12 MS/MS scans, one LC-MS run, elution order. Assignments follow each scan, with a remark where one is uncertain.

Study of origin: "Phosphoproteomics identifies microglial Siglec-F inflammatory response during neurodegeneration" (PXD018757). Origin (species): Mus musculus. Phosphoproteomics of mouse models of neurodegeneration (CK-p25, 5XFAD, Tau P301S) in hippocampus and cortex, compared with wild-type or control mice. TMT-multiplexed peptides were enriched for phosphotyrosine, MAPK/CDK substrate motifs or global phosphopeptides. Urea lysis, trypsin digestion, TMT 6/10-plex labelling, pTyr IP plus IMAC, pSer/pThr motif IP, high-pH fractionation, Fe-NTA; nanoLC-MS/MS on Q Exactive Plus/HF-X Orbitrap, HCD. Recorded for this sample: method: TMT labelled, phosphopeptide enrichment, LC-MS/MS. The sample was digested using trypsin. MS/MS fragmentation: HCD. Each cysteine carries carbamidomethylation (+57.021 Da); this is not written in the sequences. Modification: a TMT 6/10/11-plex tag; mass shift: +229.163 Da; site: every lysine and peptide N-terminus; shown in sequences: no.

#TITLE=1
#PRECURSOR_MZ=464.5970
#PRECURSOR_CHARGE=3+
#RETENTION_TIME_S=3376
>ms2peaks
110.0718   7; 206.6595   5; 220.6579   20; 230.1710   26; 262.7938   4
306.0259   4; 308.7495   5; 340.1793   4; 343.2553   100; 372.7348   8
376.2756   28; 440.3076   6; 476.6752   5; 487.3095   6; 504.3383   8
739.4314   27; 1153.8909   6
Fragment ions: 376.2756 is y(1), 504.3383 is y(2), 343.2553 is b(1), 440.3076 is b(2), 487.3095 is y(2)-NH3, 230.1710 is cleaved tag
Peptide call: LPPSS(+79.97)PQK, probability 65%; alternatively LPPS(+79.97)SPQK, probability 35%
The site of the modification is ambiguous.

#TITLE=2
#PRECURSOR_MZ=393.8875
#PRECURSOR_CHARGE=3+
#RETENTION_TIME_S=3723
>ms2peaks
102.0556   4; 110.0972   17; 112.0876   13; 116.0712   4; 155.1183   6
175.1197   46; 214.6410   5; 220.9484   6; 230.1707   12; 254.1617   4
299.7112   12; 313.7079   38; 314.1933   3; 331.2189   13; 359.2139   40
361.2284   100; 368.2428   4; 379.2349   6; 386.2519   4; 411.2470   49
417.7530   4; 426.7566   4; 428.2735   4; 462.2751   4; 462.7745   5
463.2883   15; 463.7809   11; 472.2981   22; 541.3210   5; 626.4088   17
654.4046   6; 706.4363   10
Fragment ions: 175.1197 is y(1), 331.2189 is y(2), 428.2735 is y(3), 214.6410 is y(3)++, 359.2139 is b(1), 472.2981 is b(2), 314.1933 is y(2)-NH3, 411.2470 is y(3)-NH3, 541.3210 is b(3)-H3PO4, 654.4046 is b(4)-H3PO4, 361.2284 is precursor-H3PO4+++, 254.1617 is int PR, 102.0556 is imm. E, 112.0876 is imm. R-NH3, 230.1707 is cleaved tag
Peptide call: ELS(+79.97)LPRR, probability 99%
Precursor mass error: +2.6 ppm
Backbone bonds with an ion: 5 of 6
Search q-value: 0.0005

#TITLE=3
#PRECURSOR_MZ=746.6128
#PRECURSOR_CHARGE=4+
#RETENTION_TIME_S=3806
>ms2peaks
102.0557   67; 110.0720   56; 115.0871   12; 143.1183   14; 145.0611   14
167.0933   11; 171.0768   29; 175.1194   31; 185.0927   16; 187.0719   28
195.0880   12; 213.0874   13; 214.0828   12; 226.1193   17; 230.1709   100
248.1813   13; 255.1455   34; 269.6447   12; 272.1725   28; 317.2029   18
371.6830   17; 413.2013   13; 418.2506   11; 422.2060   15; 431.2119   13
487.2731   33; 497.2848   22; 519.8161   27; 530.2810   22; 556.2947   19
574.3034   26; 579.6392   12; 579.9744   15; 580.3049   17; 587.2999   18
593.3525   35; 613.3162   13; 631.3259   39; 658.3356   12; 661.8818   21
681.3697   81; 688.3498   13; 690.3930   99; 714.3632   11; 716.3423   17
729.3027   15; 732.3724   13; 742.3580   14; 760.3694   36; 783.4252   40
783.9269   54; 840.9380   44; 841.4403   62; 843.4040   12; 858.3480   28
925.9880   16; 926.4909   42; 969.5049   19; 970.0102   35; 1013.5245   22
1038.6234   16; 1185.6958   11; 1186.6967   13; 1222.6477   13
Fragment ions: 175.1194 is y(1), 272.1725 is y(2), 497.2848 is y(4), 681.3697 is y(6), 1038.6234 is y(7), 519.8161 is y(7)++, 1185.6958 is y(8), 593.3525 is y(8)++, 661.8818 is y(9)++, 690.3930 is y(10)++, 783.4252 is y(12)++, 840.9380 is y(13)++, 925.9880 is y(15)++, 969.5049 is y(16)++, 317.2029 is b(1), 418.2506 is b(2), 729.3027 is b(5), 858.3480 is b(6), 255.1455 is y(2)-NH3, 487.2731 is b(3)-H3PO4, 574.3034 is b(4)-H3PO4, 631.3259 is b(5)-H3PO4, 760.3694 is b(6)-H3PO4, 742.3580 is precursor-NH3++++, 145.0611 is int SG, 167.0933 is int GH-CO, 185.0927 is int PS, 187.0719 is int GE, 195.0880 is int GH, 226.1193 is int PQ, 102.0557 is imm. E, 110.0720 is imm. H, 230.1709 is cleaved tag, 783.9269 is y(12)++ iso1, 841.4403 is y(13)++ iso1, 970.0102 is y(16)++ iso1, 1186.6967 is y(8) iso1
Peptide call: STS(+79.97)SGETSSGLDADGHFKPSPQPR, probability 80%; alternatively STSS(+79.97)GETSSGLDADGHFKPSPQPR, probability 20%
The site of the modification is ambiguous.

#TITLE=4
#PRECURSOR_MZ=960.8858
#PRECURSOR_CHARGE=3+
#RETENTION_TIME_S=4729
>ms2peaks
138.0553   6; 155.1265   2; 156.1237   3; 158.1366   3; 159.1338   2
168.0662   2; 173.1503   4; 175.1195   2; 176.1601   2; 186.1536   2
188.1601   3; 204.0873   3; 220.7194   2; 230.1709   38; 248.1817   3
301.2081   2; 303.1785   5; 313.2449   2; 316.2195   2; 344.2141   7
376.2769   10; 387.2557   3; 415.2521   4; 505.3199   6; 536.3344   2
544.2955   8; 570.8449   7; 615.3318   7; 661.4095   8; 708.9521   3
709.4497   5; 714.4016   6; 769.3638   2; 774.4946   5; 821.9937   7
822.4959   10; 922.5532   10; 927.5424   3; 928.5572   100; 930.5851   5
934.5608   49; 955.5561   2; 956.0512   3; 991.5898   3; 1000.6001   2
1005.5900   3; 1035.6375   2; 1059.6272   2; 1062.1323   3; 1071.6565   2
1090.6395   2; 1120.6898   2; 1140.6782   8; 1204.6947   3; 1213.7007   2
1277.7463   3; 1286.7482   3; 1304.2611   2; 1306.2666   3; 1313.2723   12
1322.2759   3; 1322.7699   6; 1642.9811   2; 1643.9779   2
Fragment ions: 376.2769 is y(1), 505.3199 is y(2), 661.4095 is y(4), 774.4946 is y(5), 930.5851 is y(7), 1059.6272 is y(8), 708.9521 is y(9)++, 1642.9811 is y(11), 821.9937 is y(11)++, 344.2141 is b(1), 415.2521 is b(2), 544.2955 is b(3), 615.3318 is b(4), 714.4016 is b(5), 1071.6565 is b(6), 536.3344 is b(6)++, 1140.6782 is b(7)-H3PO4, 570.8449 is b(7)-H3PO4++, 955.5561 is b(12)-H3PO4++, 316.2195 is a(1), 387.2557 is a(2), 230.1709 is cleaved tag, 709.4497 is y(9)++ iso1, 822.4959 is y(11)++ iso1, 956.0512 is b(12)-H3PO4++ iso1, 1643.9779 is y(11) iso1
Peptide call: NAEAVKS(+79.97)PEKEGVLGVEK, probability 99%
Precursor mass error: +6.1 ppm
Backbone bonds with an ion: 14 of 17
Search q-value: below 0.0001

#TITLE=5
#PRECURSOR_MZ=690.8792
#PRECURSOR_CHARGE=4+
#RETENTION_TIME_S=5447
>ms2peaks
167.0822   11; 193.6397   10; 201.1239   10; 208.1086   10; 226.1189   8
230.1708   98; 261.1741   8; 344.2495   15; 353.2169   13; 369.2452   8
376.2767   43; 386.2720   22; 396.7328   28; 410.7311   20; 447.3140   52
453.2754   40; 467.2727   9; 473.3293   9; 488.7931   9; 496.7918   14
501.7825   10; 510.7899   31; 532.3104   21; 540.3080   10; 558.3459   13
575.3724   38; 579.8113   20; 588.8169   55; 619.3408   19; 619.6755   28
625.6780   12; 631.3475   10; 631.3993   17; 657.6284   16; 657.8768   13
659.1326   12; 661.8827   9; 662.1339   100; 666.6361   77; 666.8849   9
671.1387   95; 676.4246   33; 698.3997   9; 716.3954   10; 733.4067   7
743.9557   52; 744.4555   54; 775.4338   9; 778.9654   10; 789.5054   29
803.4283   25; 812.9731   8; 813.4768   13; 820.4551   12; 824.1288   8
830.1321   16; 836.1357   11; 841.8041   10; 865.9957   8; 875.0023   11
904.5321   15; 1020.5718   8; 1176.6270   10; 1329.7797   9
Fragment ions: 376.2767 is y(1), 447.3140 is y(2), 575.3724 is y(3), 676.4246 is y(4), 789.5054 is y(5), 904.5321 is y(6), 631.3993 is y(7)++, 743.9557 is y(9)++, 386.2720 is b(1), 193.6397 is b(1)++, 820.4551 is b(5), 410.7311 is b(5)++, 467.2727 is b(6)++, 1020.5718 is b(7), 510.7899 is b(7)++, 558.3459 is y(3)-NH3, 532.3104 is b(2)-NH3, 716.3954 is b(4)-NH3, 803.4283 is b(5)-NH3, 501.7825 is b(7)-H2O++, 1176.6270 is b(9)-H3PO4, 588.8169 is b(9)-H3PO4++, 230.1708 is cleaved tag, 744.4555 is y(9)++ iso1
Peptide call: RYPSSISSS(+79.97)PQKDLTQAK, probability 90%; alternatively RYPSSISS(+79.97)SPQKDLTQAK, probability 10%
The site of the modification is ambiguous.
Precursor mass error: +1.8 ppm
Backbone bonds with an ion: 12 of 17
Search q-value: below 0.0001

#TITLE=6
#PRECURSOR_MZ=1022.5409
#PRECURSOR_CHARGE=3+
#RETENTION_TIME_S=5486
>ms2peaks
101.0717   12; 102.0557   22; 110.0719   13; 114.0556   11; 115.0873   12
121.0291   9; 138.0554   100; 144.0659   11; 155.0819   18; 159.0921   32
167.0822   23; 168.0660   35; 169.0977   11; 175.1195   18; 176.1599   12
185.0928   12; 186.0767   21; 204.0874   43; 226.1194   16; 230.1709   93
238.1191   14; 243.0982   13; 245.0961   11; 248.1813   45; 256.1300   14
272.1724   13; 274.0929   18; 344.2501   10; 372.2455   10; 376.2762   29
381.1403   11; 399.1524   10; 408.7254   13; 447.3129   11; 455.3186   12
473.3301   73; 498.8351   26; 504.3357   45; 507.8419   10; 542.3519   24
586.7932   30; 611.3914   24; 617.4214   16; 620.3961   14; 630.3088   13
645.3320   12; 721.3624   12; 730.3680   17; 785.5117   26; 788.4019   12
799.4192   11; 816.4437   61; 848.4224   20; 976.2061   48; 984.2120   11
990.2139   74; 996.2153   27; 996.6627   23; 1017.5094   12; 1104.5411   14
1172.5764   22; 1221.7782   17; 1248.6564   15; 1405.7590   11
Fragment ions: 376.2762 is y(1), 473.3301 is y(2), 816.4437 is b(5), 408.7254 is b(5)++, 1172.5764 is b(9), 586.7932 is b(9)++, 630.3088 is b(10)++, 730.3680 is b(12)++, 455.3186 is y(2)-H2O, 542.3519 is y(3)-H3PO4, 996.6627 is y(5)-H3PO4, 498.8351 is y(5)-H3PO4++, 1221.7782 is y(7)-H3PO4, 611.3914 is y(7)-H3PO4++, 799.4192 is b(5)-NH3, 721.3624 is b(12)-H2O++, 101.0717 is imm. Q, 102.0557 is imm. E, 159.0921 is imm. W, 230.1709 is cleaved tag
Peptide call: RSEVDSPGDSLSWTPQPKS(+79.97)PK, probability 90%
Precursor mass error: +5.5 ppm
Backbone bonds with an ion: 6 of 20

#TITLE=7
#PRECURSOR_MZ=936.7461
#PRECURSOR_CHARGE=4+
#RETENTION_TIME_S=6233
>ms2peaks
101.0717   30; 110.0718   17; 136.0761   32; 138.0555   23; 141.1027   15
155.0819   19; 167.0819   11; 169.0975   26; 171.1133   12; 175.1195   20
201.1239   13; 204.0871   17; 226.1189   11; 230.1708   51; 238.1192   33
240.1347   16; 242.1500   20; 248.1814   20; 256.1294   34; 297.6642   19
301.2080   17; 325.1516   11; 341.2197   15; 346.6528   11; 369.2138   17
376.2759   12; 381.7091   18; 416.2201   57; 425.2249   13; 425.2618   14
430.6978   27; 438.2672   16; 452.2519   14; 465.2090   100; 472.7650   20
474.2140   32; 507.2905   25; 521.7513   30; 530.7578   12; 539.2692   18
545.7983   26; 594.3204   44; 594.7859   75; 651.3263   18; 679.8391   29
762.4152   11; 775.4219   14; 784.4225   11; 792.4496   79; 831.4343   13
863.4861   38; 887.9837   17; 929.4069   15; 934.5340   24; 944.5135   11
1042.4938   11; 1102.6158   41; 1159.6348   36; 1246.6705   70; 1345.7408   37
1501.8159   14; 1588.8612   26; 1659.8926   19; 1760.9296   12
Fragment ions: 175.1195 is y(1), 425.2618 is y(3), 792.4496 is y(7), 863.4861 is y(8), 1102.6158 is y(11), 1159.6348 is y(12), 1246.6705 is y(13), 1345.7408 is y(14), 1501.8159 is y(16), 1588.8612 is y(17), 1659.8926 is y(18), 1760.9296 is y(19), 301.2080 is b(1), 438.2672 is b(2), 346.6528 is b(4)++, 430.6978 is b(6)++, 474.2140 is b(7)++, 530.7578 is b(8)++, 594.7859 is b(9)++, 651.3263 is b(10)++, 679.8391 is b(11)++, 775.4219 is y(7)-NH3, 507.2905 is b(3)-H2O, 594.3204 is b(4)-H3PO4, 297.6642 is b(4)-H3PO4++, 762.4152 is b(6)-H3PO4, 381.7091 is b(6)-H3PO4++, 929.4069 is b(7)-H2O, 425.2249 is b(7)-H3PO4++, 465.2090 is b(7)-H2O++, 1042.4938 is b(8)-H2O, 521.7513 is b(8)-H2O++, 545.7983 is b(9)-H3PO4++, 141.1027 is int PA-CO, 155.0819 is int PG, 169.0975 is int PA, 171.1133 is int LG, 201.1239 is int SL, 226.1189 is int GPA, 238.1192 is int PAS-H2O, 240.1347 is int PAA, 242.1500 is int LQ, 256.1294 is int PAS, 341.2197 is int LGAV, 369.2138 is int PASL, 101.0717 is imm. Q, 110.0718 is imm. H, 230.1708 is cleaved tag
Peptide call: AHSS(+79.97)PASLQLGAVSPGTLTASGVVSGPAAAPAAQHLR, probability 50%; alternatively AHS(+79.97)SPASLQLGAVSPGTLTASGVVSGPAAAPAAQHLR, probability 50%
The site of the modification is ambiguous.

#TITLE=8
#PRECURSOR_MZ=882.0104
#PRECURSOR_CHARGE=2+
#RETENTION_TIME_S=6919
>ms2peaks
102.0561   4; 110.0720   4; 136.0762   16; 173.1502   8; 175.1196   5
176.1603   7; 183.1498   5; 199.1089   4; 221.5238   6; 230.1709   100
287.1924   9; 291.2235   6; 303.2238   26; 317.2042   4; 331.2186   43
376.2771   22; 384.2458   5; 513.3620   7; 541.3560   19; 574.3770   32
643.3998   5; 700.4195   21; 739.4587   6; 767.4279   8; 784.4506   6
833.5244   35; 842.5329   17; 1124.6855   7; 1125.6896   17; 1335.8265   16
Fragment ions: 376.2771 is y(1), 574.3770 is y(3), 331.2186 is b(1), 541.3560 is b(3), 739.4587 is b(5), 643.3998 is y(4)-H3PO4, 700.4195 is y(5)-H3PO4, 1124.6855 is y(9)-H3PO4, 303.2238 is a(1), 513.3620 is a(3), 199.1089 is int PT, 230.1709 is cleaved tag
Peptide call: TPLPTIIGS(+79.97)PTK, probability 99%
Precursor mass error: +0.9 ppm
Backbone bonds with an ion: 5 of 11
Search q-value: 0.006

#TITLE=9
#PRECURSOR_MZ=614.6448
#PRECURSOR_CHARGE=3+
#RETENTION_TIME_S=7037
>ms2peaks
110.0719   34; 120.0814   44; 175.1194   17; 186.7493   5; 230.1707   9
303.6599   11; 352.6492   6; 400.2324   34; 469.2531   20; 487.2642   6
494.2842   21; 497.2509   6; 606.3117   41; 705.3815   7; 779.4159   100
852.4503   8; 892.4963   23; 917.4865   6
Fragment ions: 175.1194 is y(1), 400.2324 is y(3), 352.6492 is y(5)++, 494.2842 is b(2), 779.4159 is b(5), 892.4963 is b(6), 469.2531 is y(4)-H3PO4, 606.3117 is y(5)-H3PO4, 303.6599 is y(5)-H3PO4++, 705.3815 is y(6)-H3PO4, 852.4503 is y(7)-H3PO4, 110.0719 is imm. H, 120.0814 is imm. F, 230.1707 is cleaved tag
Peptide call: YTIGDIFVHS(+79.97)PQR, probability 99%
Precursor mass error: +2.7 ppm
Backbone bonds with an ion: 6 of 12
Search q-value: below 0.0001

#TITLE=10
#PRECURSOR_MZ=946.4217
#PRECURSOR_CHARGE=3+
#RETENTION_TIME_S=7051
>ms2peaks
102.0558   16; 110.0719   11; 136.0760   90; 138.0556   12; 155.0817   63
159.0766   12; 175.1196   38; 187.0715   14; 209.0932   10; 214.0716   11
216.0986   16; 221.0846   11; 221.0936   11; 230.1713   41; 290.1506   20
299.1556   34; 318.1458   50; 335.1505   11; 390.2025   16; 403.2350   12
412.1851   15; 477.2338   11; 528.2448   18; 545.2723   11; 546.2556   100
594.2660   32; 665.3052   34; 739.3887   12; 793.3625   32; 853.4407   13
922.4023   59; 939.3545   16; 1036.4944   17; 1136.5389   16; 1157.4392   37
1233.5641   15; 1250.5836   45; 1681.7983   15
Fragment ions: 175.1196 is y(1), 335.1505 is y(2), 594.2660 is y(5), 665.3052 is y(6), 793.3625 is y(7), 922.4023 is y(8), 1136.5389 is y(10), 1250.5836 is y(11), 390.2025 is b(1), 477.2338 is b(2), 1157.4392 is b(8), 1233.5641 is y(11)-NH3, 546.2556 is b(3)-H3PO4, 939.3545 is b(6)-H2O, 155.0817 is int PG, 159.0766 is int SA, 216.0986 is int NT, 221.0936 is int GY, 318.1458 is int PGY, 545.2723 is int PGYIN, 102.0558 is imm. E, 136.0760 is imm. Y, 230.1713 is cleaved tag
Peptide call: CSS(+79.97)PESAEPGYINTLEQAASTCR, probability 95%
Precursor mass error: +6.5 ppm
Backbone bonds with an ion: 11 of 22
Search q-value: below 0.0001

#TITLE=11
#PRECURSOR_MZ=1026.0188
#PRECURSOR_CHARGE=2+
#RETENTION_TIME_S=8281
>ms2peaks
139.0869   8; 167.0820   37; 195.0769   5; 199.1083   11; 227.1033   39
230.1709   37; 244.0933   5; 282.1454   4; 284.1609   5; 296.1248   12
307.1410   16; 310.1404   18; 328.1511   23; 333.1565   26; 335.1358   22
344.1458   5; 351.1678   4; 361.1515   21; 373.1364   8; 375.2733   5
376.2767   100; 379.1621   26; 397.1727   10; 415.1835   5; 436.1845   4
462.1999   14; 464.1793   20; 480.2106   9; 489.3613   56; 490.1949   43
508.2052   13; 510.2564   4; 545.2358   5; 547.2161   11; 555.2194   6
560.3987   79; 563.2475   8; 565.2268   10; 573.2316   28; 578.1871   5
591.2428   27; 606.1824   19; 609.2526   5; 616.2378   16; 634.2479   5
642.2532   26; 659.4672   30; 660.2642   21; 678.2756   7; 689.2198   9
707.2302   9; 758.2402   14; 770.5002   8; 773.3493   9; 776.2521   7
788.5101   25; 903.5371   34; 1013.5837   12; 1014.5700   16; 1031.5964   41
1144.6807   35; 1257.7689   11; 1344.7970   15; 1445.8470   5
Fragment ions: 376.2767 is y(1), 489.3613 is y(2), 560.3987 is y(3), 230.1709 is cleaved tag
Peptide call: SGDLMEGELYS(+79.97)ALK, probability 35%; alternatively S(+79.97)GDLMEGELYSALK, probability 20%; alternatively none of these, probability 45%
The site of the modification is ambiguous.

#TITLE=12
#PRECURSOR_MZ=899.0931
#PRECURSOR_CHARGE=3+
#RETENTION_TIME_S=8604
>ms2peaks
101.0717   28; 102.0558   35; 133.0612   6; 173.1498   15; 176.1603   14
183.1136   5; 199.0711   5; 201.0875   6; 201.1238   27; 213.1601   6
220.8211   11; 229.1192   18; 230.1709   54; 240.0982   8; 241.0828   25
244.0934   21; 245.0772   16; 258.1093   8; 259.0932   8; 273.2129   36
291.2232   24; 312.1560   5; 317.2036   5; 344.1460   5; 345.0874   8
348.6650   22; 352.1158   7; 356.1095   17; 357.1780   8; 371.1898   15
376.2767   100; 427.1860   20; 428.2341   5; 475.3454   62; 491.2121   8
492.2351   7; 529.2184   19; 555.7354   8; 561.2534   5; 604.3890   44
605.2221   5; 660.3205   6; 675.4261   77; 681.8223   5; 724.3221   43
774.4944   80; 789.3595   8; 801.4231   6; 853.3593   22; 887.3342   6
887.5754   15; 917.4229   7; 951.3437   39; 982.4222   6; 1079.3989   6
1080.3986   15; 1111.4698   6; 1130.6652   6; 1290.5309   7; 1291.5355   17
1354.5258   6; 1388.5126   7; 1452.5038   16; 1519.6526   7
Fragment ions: 376.2767 is y(1), 475.3454 is y(2), 604.3890 is y(3), 675.4261 is y(4), 774.4944 is y(5), 887.5754 is y(6), 1130.6652 is y(8), 492.2351 is b(2), 951.3437 is b(5), 1079.3989 is b(6), 1452.5038 is b(9), 428.2341 is b(2)-CH4SO, 561.2534 is b(3)-H3PO4, 724.3221 is b(4)-H3PO4, 853.3593 is b(5)-H3PO4, 1354.5258 is b(9)-H3PO4, 1388.5126 is b(9)-CH4SO, 201.0875 is int AE, 201.1238 is int DI-CO, 213.1601 is int IV, 229.1192 is int DI, 240.0982 is int EQ-H2O, 241.0828 is int EE-H2O, 244.0934 is int DQ, 245.0772 is int ED, 258.1093 is int EQ, 259.0932 is int EE, 344.1460 is int DID, 357.1780 is int IDQ, 101.0717 is imm. Q, 102.0558 is imm. E, 230.1709 is cleaved tag
Peptide call: M(+15.99)DS(+79.97)YEQEEDIDQIVAEVK, probability 99%
Precursor mass error: +6.9 ppm
Backbone bonds with an ion: 11 of 17
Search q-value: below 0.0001